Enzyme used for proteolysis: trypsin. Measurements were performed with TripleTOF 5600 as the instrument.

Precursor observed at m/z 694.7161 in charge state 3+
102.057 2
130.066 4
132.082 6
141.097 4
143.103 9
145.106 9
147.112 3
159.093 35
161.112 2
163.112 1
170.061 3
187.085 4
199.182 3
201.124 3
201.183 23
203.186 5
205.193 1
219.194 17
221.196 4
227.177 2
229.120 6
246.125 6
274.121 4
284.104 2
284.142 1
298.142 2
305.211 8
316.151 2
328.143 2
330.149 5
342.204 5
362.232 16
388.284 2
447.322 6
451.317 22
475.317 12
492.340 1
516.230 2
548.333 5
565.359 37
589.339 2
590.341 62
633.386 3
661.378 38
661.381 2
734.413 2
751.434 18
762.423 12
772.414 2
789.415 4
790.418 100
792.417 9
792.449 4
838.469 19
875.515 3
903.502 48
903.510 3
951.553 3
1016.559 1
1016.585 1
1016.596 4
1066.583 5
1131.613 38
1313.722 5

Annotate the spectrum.
159.093 [immonium W], 201.124 [internal LS], 229.120 [internal LD], 305.211 [whole tag], 316.151 [internal DLS], 342.204 [internal LLD], 362.232 [b1], 447.322 [a2], 451.317 [y1], 475.317 [b2], 548.333 [y2-NH3], 565.359 [y2], 590.341 [b3], 633.386 [a4], 661.381 [b4], 734.413 [y3-NH3], 751.434 [y3], 762.423 [a5], 772.414 [b5-H2O], 790.418 [b5], 838.469 [y4], 875.515 [a6], 903.510 [b6], 951.553 [y5], 1016.596 [b7], 1066.583 [y6], 1131.613 [b8], 1313.722 [b10-H2O]

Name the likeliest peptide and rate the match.
* [+304.2054]-GLDAELLDLSWNK[+304.2054] 0.99